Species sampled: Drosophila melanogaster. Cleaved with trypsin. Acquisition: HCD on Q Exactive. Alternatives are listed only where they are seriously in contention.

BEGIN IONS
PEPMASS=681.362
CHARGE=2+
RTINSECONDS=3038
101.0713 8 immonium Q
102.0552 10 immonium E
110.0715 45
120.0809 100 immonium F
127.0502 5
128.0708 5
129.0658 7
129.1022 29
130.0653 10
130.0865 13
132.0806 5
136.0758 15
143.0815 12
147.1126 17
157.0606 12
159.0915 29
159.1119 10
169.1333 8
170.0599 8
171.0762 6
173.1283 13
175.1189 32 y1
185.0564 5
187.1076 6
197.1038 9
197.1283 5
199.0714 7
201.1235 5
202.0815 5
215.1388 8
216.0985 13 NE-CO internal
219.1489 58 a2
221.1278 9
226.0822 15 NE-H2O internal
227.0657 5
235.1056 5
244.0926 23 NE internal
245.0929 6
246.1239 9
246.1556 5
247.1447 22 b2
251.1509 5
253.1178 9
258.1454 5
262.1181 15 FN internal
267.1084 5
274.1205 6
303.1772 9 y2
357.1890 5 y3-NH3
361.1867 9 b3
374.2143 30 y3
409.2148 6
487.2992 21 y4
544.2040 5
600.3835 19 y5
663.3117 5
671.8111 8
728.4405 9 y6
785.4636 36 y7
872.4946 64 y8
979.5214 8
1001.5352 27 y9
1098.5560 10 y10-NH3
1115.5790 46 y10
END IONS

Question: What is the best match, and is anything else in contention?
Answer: VFNESGQLLAQR
Chance of being right: 0.99
Alternative assignments: none close

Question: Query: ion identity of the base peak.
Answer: At m/z 120.0809 the ion is immonium F, which denotes the immonium ion of phenylalanine.

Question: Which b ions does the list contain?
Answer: b2 and b3.

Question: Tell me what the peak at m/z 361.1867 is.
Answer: m/z 361.1867, ion b3, the first 3 residues (VFN), charge 1+.